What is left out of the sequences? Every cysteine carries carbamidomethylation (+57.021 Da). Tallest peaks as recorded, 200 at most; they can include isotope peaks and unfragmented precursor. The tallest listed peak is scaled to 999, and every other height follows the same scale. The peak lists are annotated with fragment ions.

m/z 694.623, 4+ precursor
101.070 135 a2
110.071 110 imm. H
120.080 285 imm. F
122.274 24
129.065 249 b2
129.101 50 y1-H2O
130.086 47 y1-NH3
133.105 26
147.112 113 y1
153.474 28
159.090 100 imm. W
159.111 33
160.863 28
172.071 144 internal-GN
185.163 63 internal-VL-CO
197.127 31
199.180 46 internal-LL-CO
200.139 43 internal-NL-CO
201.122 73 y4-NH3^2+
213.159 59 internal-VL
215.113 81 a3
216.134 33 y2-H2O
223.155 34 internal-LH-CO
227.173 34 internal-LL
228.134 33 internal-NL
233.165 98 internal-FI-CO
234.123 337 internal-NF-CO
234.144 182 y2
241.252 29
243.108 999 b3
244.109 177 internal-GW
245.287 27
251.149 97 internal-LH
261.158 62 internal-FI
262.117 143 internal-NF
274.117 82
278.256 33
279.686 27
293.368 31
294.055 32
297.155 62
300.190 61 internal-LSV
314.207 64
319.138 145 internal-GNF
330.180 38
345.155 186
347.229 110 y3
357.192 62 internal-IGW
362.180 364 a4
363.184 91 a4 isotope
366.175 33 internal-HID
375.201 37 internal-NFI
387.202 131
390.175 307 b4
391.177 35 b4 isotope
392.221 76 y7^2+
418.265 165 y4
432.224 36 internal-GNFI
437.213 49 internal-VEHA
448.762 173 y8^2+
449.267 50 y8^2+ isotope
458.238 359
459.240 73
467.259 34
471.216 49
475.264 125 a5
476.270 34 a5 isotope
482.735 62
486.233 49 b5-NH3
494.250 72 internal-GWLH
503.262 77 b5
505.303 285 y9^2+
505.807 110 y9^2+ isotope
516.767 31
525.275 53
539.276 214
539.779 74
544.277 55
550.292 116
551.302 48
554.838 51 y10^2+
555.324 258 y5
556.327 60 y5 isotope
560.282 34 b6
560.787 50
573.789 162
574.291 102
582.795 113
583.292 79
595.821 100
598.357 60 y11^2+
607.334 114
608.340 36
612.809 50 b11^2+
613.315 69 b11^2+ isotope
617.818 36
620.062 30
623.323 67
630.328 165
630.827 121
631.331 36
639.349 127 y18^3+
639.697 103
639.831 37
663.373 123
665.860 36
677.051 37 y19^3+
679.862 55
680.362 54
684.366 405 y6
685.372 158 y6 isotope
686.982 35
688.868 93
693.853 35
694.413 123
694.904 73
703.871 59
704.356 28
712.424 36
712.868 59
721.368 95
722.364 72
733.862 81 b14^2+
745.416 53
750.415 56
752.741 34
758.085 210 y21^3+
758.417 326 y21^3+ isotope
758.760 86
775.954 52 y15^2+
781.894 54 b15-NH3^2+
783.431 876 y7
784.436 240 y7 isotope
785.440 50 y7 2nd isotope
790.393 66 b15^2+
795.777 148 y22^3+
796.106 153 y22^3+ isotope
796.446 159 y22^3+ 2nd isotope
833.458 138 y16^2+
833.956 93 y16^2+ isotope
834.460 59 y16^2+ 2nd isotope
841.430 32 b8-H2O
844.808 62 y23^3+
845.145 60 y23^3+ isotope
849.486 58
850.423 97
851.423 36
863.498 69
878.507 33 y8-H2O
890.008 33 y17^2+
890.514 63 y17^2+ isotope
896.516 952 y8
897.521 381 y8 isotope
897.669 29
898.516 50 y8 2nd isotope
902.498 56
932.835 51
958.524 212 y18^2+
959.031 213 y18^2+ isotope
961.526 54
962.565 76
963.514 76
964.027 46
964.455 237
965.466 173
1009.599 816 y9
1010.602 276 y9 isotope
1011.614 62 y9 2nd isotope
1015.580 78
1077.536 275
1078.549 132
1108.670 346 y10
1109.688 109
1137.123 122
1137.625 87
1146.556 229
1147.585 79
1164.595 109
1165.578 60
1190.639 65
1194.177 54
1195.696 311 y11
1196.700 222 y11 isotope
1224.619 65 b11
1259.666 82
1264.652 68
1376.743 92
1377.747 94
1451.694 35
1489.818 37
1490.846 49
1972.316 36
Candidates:
* AGNFIGWLHIDGANLSVLLVEHALSK as its M+1 isotope - 85%
* AGNFIGWLHIDGAN[+0.9840]LSVLLVEHALSK - 5%
Mods: none
Molecular formula: C128H200N34O35
Intensity explained: 66%
Protein's organism: Homo sapiens
Stretches of unproven order: A1-G2, G12-N14

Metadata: The specimen is from Homo sapiens. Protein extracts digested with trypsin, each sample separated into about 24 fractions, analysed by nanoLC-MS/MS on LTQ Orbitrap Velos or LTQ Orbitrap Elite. Proteins were cut into peptides with trypsin. Fragmentation type: HCD.